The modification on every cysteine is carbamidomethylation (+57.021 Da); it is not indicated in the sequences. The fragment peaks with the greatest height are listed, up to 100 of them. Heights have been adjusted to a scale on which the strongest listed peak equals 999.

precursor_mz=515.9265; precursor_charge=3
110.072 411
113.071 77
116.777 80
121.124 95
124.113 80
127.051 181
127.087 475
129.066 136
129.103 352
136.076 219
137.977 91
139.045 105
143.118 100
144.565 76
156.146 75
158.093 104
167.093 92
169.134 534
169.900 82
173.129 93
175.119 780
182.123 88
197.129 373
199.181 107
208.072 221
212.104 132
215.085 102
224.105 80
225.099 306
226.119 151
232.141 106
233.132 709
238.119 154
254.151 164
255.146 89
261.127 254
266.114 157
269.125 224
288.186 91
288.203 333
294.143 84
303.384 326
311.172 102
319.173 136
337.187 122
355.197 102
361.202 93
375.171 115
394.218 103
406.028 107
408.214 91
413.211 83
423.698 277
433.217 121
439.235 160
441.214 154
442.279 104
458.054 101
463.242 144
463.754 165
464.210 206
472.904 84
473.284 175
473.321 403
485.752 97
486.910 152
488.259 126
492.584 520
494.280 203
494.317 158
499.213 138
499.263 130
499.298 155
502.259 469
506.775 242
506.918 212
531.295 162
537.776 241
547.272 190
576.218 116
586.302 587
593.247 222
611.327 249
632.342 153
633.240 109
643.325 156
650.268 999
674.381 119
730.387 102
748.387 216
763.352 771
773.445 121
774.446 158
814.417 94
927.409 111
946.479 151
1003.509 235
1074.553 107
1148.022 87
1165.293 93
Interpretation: M[Oxidation]INPAGPTHGHEIR
ID confidence: 0.99
Lower-ranked matches: n/a
Modifications: oxidation on M1; Calculated monoisotopic mass: 1544.7518 Da; Precursor error: +3.8 ppm; Explained intensity: 29%; Protein's organism: Methanococcus maripaludis; Observed mass: 1544.758 Da
Peak assignments: immonium H (110.07), y1-17 (158.09), y1 (175.12), b2-64 (197.13), internal-PAG (226.12), a2 (233.13), b2 (261.13), y2 (288.20), b3-64 (311.17), b3 (375.17), y9^2 (502.26), y10^2 (537.78), y11^2 (586.30), y5 (611.33), y12^2 (643.33), y6 (748.39), y8 (946.48), y9 (1003.51), y10 (1074.55)

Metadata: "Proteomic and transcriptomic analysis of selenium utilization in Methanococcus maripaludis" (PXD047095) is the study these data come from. Sample from Methanococcus maripaludis. The sample: strain: JJ (DSM 2067); genome: CP026606; material: cells; medium: McSe medium. The peptides result from digestion with trypsin. Fragmentation by HCD; spectra measured on Q Exactive.